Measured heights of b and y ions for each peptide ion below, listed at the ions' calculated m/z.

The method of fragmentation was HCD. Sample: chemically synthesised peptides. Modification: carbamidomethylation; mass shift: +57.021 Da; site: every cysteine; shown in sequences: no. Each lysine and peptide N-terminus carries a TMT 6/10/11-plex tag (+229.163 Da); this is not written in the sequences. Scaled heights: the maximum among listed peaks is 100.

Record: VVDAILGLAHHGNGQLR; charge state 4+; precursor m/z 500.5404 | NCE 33
x: 175.119; rel: 4; label: y(1)
x: 288.203; rel: 1; label: y(2)
x: 329.239; rel: 5; label: b(1)
x: 387.207; rel: 2; label: y(11) 3+
x: 391.207; rel: 15; label: y(7) 2+
x: 424.902; rel: 4; label: y(12) 3+
x: 428.307; rel: 5; label: b(2)
x: 459.736; rel: 22; label: y(8) 2+
x: 473.283; rel: 3; label: y(4)
x: 495.255; rel: 15; label: y(9) 2+
x: 543.334; rel: 47; label: b(3)
x: 551.797; rel: 10; label: y(10) 2+
x: 580.308; rel: 82; label: y(11) 2+
x: 587.326; rel: 3; label: y(5)
x: 614.371; rel: 100; label: b(4)
x: 636.850; rel: 55; label: y(12) 2+
x: 644.347; rel: 31; label: y(6)
x: 693.392; rel: 2; label: y(13) 2+
x: 727.455; rel: 44; label: b(5)
x: 781.406; rel: 32; label: y(7)
x: 897.561; rel: 2; label: b(7)
x: 918.465; rel: 5; label: y(8)
x: 989.502; rel: 2; label: y(9)

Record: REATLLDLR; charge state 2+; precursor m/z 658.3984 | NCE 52
x: 175.119; rel: 100; label: y(1)
x: 288.203; rel: 55; label: y(2)
x: 386.271; rel: 7; label: b(1)
x: 515.314; rel: 3; label: b(2)
x: 586.351; rel: 2; label: b(3)
x: 687.399; rel: 2; label: b(4)

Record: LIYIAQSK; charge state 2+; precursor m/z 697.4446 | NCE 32
x: 343.254; rel: 100; label: b(1)
x: 376.276; rel: 20; label: y(1)
x: 456.338; rel: 85; label: b(2)
x: 463.308; rel: 40; label: y(2)
x: 591.366; rel: 33; label: y(3)
x: 619.402; rel: 79; label: b(3)
x: 662.403; rel: 83; label: y(4)
x: 732.486; rel: 53; label: b(4)
x: 775.488; rel: 48; label: y(5)
x: 803.523; rel: 30; label: b(5)
x: 931.581; rel: 20; label: b(6)
x: 938.551; rel: 95; label: y(6)
x: 1018.613; rel: 9; label: b(7)
x: 1051.635; rel: 64; label: y(7)

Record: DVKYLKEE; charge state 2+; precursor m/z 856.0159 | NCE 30
x: 345.197; rel: 41; label: b(1)
x: 444.266; rel: 7; label: b(2)
x: 634.361; rel: 13; label: y(3)
x: 683.921; rel: 100; label: y(7) 2+
x: 717.968; rel: 22; label: b(6) 2+
x: 747.445; rel: 6; label: y(4)
x: 782.489; rel: 36; label: b(7) 2+
x: 801.523; rel: 12; label: b(3)
x: 910.508; rel: 10; label: y(5)
x: 964.587; rel: 6; label: b(4)
x: 1077.671; rel: 9; label: b(5)
x: 1267.766; rel: 4; label: y(6)

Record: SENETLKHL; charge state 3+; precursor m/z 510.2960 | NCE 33
x: 269.161; rel: 33; label: y(2)
x: 313.713; rel: 8; label: y(3) 2+
x: 317.202; rel: 2; label: b(1)
x: 370.255; rel: 5; label: y(4) 2+
x: 420.779; rel: 8; label: y(5) 2+
x: 446.245; rel: 5; label: b(2)
x: 542.322; rel: 2; label: y(7) 2+
x: 560.288; rel: 10; label: b(3)
x: 606.843; rel: 1; label: y(8) 2+
x: 626.419; rel: 15; label: y(3)
x: 630.864; rel: 100; label: b(7) 2+
x: 689.330; rel: 15; label: b(4)
x: 699.393; rel: 3; label: b(8) 2+
x: 739.503; rel: 4; label: y(4)
x: 790.378; rel: 10; label: b(5)
x: 840.550; rel: 2; label: y(5)
x: 903.462; rel: 3; label: b(6)

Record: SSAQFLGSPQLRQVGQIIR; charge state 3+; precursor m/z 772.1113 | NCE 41
x: 175.119; rel: 100; label: y(1)
x: 288.203; rel: 12; label: y(2)
x: 317.202; rel: 44; label: b(1)
x: 401.287; rel: 7; label: y(3)
x: 404.234; rel: 18; label: b(2)
x: 475.271; rel: 30; label: b(3)
x: 529.346; rel: 2; label: y(4)
x: 541.843; rel: 3; label: y(9) 2+
x: 586.367; rel: 19; label: y(5)
x: 603.330; rel: 79; label: b(4)
x: 654.399; rel: 10; label: y(11) 2+
x: 685.436; rel: 13; label: y(6)
x: 697.915; rel: 2; label: y(12) 2+
x: 726.426; rel: 8; label: y(13) 2+
x: 750.398; rel: 50; label: b(5)
x: 751.420; rel: 18; label: b(12) 2+
x: 782.968; rel: 6; label: y(14) 2+
x: 813.494; rel: 17; label: y(7)
x: 815.449; rel: 4; label: b(13) 2+
x: 856.502; rel: 8; label: y(15) 2+
x: 863.482; rel: 15; label: b(6)
x: 893.494; rel: 7; label: b(15) 2+
x: 920.504; rel: 15; label: b(7)
x: 956.050; rel: 4; label: y(17) 2+
x: 957.523; rel: 19; label: b(16) 2+
x: 999.566; rel: 7; label: y(18) 2+
x: 1007.536; rel: 11; label: b(8)
x: 1014.065; rel: 3; label: b(17) 2+
x: 1070.607; rel: 21; label: b(18) 2+

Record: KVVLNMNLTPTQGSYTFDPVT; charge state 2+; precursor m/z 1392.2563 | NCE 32
x: 316.187; rel: 49; label: y(3)
x: 431.214; rel: 14; label: y(4)
x: 587.428; rel: 19; label: b(1)
x: 686.497; rel: 20; label: b(2)
x: 785.565; rel: 30; label: b(3)
x: 835.507; rel: 8; label: b(11) 2+
x: 898.649; rel: 30; label: b(4)
x: 899.537; rel: 7; label: b(12) 2+
x: 928.047; rel: 12; label: b(13) 2+
x: 971.563; rel: 13; label: b(14) 2+
x: 1012.692; rel: 28; label: b(5)
x: 1053.095; rel: 14; label: b(15) 2+
x: 1103.619; rel: 17; label: b(16) 2+
x: 1143.732; rel: 26; label: b(6)
x: 1234.667; rel: 28; label: b(18) 2+
x: 1257.775; rel: 41; label: b(7)
x: 1312.606; rel: 11; label: y(12)
x: 1370.859; rel: 61; label: b(8)
x: 1471.907; rel: 100; label: b(9)

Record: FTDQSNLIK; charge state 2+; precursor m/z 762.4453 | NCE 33
x: 376.276; rel: 100; label: y(1)
x: 377.239; rel: 39; label: b(1)
x: 478.286; rel: 17; label: b(2)
x: 489.360; rel: 34; label: y(2)
x: 593.313; rel: 100; label: b(3)
x: 602.444; rel: 17; label: y(3)
x: 716.487; rel: 16; label: y(4)
x: 721.372; rel: 19; label: b(4)
x: 803.519; rel: 22; label: y(5)
x: 808.404; rel: 12; label: b(5)
x: 922.447; rel: 24; label: b(6)
x: 931.577; rel: 50; label: y(6)
x: 1035.531; rel: 32; label: b(7)
x: 1046.604; rel: 12; label: y(7)
x: 1147.652; rel: 25; label: y(8)
x: 1148.615; rel: 34; label: b(8)

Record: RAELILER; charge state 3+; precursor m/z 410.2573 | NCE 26
x: 175.119; rel: 66; label: y(1)
x: 193.639; rel: 9; label: b(1) 2+
x: 209.126; rel: 2; label: y(3) 2+
x: 229.158; rel: 2; label: b(2) 2+
x: 265.668; rel: 5; label: y(4) 2+
x: 293.679; rel: 51; label: b(3) 2+
x: 304.162; rel: 12; label: y(2)
x: 350.221; rel: 14; label: b(4) 2+
x: 406.763; rel: 37; label: b(5) 2+
x: 417.246; rel: 57; label: y(3)
x: 463.305; rel: 53; label: b(6) 2+
x: 527.827; rel: 100; label: b(7) 2+
x: 530.330; rel: 38; label: y(4)
x: 643.414; rel: 27; label: y(5)
x: 699.435; rel: 5; label: b(4)
x: 772.456; rel: 5; label: y(6)
x: 812.519; rel: 7; label: b(5)
x: 843.493; rel: 5; label: y(7)
x: 925.603; rel: 3; label: b(6)

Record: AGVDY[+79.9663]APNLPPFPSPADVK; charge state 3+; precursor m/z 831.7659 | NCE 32
x: 120.081; rel: 4; label: imm F
x: 376.276; rel: 7; label: y(1)
x: 379.734; rel: 6; label: y(5) 2+
x: 457.297; rel: 3; label: b(3)
x: 471.777; rel: 6; label: y(7) 2+
x: 475.344; rel: 7; label: y(2)
x: 545.311; rel: 2; label: y(8) 2+
x: 572.324; rel: 5; label: b(4)
x: 590.371; rel: 2; label: y(3)
x: 593.837; rel: 3; label: y(9) 2+
x: 642.363; rel: 100; label: y(10) 2+
x: 661.408; rel: 1; label: y(4)
x: 698.906; rel: 1; label: y(11) 2+
x: 758.461; rel: 6; label: y(5)
x: 815.354; rel: 5; label: b(5)
x: 845.493; rel: 2; label: y(6)
x: 886.391; rel: 18; label: b(6)
x: 942.546; rel: 17; label: y(7)
x: 1089.614; rel: 2; label: y(8)
x: 1097.487; rel: 11; label: b(8)
x: 1186.667; rel: 5; label: y(9)
x: 1210.571; rel: 19; label: b(9)
x: 1283.720; rel: 4; label: y(10)

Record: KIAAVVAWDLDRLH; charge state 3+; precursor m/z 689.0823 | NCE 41
x: 156.077; rel: 100; label: y(1)
x: 269.161; rel: 9; label: y(2)
x: 294.218; rel: 20; label: b(1) 2+
x: 350.760; rel: 19; label: b(2) 2+
x: 386.278; rel: 61; label: b(3) 2+
x: 421.797; rel: 92; label: b(4) 2+
x: 425.262; rel: 22; label: y(3)
x: 471.331; rel: 64; label: b(5) 2+
x: 520.865; rel: 30; label: b(6) 2+
x: 540.289; rel: 3; label: y(4)
x: 556.384; rel: 15; label: b(7) 2+
x: 587.428; rel: 6; label: b(1)
x: 653.373; rel: 19; label: y(5)
x: 700.512; rel: 4; label: b(2)
x: 706.937; rel: 6; label: b(9) 2+
x: 768.400; rel: 11; label: y(6)
x: 771.549; rel: 9; label: b(3)
x: 842.586; rel: 13; label: b(4)
x: 941.655; rel: 8; label: b(5)
x: 954.479; rel: 10; label: y(7)
x: 955.585; rel: 10; label: b(13) 2+
x: 1025.516; rel: 13; label: y(8)
x: 1124.585; rel: 8; label: y(9)